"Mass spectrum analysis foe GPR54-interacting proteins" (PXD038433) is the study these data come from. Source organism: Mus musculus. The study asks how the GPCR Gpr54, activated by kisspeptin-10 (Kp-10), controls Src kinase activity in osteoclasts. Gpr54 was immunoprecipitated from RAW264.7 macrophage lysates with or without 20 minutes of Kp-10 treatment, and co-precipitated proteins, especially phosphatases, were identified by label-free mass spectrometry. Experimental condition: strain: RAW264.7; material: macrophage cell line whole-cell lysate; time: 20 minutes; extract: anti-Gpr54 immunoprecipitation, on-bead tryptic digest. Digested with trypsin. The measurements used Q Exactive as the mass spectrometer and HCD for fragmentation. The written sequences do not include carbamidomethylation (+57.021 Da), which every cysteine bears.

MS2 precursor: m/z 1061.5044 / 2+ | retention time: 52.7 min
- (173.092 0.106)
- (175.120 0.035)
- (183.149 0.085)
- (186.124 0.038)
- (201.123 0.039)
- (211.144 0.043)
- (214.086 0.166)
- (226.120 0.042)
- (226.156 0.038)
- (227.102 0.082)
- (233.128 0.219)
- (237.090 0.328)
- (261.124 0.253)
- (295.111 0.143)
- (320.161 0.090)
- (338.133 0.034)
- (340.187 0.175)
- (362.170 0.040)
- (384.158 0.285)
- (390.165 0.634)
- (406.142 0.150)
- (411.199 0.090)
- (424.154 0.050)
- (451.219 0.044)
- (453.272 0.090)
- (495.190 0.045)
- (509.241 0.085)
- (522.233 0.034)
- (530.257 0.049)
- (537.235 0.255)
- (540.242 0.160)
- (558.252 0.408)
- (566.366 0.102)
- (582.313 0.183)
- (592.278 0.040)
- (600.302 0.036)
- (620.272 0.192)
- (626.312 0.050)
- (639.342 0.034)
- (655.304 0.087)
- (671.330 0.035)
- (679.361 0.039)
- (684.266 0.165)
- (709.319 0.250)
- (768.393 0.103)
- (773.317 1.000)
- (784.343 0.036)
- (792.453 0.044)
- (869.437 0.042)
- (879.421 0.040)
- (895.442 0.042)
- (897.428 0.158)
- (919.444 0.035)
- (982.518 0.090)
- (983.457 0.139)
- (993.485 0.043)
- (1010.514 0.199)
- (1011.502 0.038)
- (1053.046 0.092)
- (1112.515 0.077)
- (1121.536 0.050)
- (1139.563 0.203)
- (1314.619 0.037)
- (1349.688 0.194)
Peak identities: y(2)+ +M(+15.99)A = 237.09, y(3)+ +F = 384.16, y(6)+ +PYE = 773.32, y(8)+ +PI = 983.46, b(5)+ = 558.25, b(6)+ +P = 655.30, b(7)+ +E = 784.34, b(8)+ +L = 897.43, b(9)+ +L = 1010.51, b(10)+ +E = 1139.56, b(12)+ +PI = 1349.69, y(2)-CH4SO+ = 173.09, y(3)-CH4SO+ = 320.16, y(4)-H2O+ = 495.19, y(6)-CH4SO+ = 709.32, b(4)-H2O+ = 411.20, b(5)-H2O+ = 540.24, b(8)-H2O+ = 879.42, b(9)-NH3+ = 993.49, b(10)-H2O+ = 1121.54, a(5)+ = 530.26, a(8)+ = 869.44, a(9)+ = 982.52, internal-PI-CO = 183.15, internal-GK = 186.12, internal-PI = 211.14, internal-EP = 227.10, internal-PY-CO = 233.13, internal-PY = 261.12, internal-FM(+15.99) = 295.11, internal-PEL = 340.19, internal-PYE = 390.17, internal-EFM(+15.99)-H2O = 406.14, internal-EFM(+15.99) = 424.15, internal-PELL = 453.27, internal-PYEF = 537.24, internal-PELLE = 582.31, internal-PIPYE = 600.30, internal-PELLEP = 679.36, internal-PYEFM(+15.99) = 684.27
Suggested sequence: (+27.99)-TNGKEPELLEPIPYEFM(+15.99)A
Chance of being right: 55%
Runners-up: TNGK(+27.99)EPELLEPIPYEFM(+15.99)A (prob. 30%)
Positional isomers that this scan does not fully resolve.
Protein: Large ribosomal subunit protein eL21 (Rpl21, O09167) | Observed mass: 2120.994 Da